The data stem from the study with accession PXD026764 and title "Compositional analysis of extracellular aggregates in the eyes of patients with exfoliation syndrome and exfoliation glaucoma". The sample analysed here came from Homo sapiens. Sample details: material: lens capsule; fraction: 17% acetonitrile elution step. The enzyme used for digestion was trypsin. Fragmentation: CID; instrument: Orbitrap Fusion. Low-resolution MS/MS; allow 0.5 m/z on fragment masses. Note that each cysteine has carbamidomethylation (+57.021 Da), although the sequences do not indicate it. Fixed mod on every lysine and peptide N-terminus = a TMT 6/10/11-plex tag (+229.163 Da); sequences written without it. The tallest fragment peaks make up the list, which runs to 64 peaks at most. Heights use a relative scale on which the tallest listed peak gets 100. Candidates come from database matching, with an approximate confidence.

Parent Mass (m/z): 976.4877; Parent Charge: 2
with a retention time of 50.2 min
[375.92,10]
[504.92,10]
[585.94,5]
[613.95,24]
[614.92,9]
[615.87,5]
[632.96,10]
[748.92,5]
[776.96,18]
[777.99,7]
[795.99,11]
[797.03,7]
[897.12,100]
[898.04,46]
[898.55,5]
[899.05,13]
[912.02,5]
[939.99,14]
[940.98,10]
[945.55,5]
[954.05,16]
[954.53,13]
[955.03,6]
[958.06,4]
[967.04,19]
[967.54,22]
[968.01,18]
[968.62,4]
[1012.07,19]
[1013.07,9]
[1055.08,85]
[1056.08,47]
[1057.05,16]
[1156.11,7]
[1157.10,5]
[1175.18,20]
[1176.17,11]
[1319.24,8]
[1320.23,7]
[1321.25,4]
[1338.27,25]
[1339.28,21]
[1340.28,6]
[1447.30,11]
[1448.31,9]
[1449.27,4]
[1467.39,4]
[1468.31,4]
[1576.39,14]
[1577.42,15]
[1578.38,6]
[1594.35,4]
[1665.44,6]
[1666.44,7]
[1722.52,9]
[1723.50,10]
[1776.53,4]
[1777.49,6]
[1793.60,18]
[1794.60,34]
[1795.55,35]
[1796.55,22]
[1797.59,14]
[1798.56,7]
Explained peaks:
375.92 → y(1) +K
504.92 → y(2) +E
632.96 → y(3) +Q
795.99 → y(4) +Y
897.12 → y(5) +T
1012.07 → y(6) +D
1175.18 → y(7) +Y
1338.27 → y(8) +Y
1467.39 → y(9) +E
1665.44 → y(11) +PT
613.95 → b(4)
776.96 → b(5) +Y
939.99 → b(6) +Y
1055.08 → b(7) +D
1156.11 → b(8) +T
1319.24 → b(9) +Y
1447.30 → b(10) +Q
1576.39 → b(11) +E
585.94 → a(4)
748.92 → a(5)
912.02 → a(6)
967.04 → p-H2O²⁺
614.92 → b(4) M+1
797.03 → y(4) M+1
898.04 → y(5) M+1
940.98 → b(6) M+1
1013.07 → y(6) M+1
1056.08 → b(7) M+1
1157.10 → b(8) M+1
1176.17 → y(7) M+1
1339.28 → y(8) M+1
1448.31 → b(10) M+1
1468.31 → y(9) M+1
1577.42 → b(11) M+1
1666.44 → y(11) M+1
Peptide call: GPTEYYDTYQEK, firm
Modified residues: only the fixed ones
Formula: C83[13C]8H132N16[15N]2O29
Theoretical neutral mass: 1950.9617 Da
Explained intensity: 66%
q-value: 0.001
Source protein: Collagen alpha-3(IV) chain (COL4A3, Q01955)
Location: 342-353
Organism: Homo sapiens
Measured neutral mass: 1950.961 Da
Stretches of unproven order: P2-T3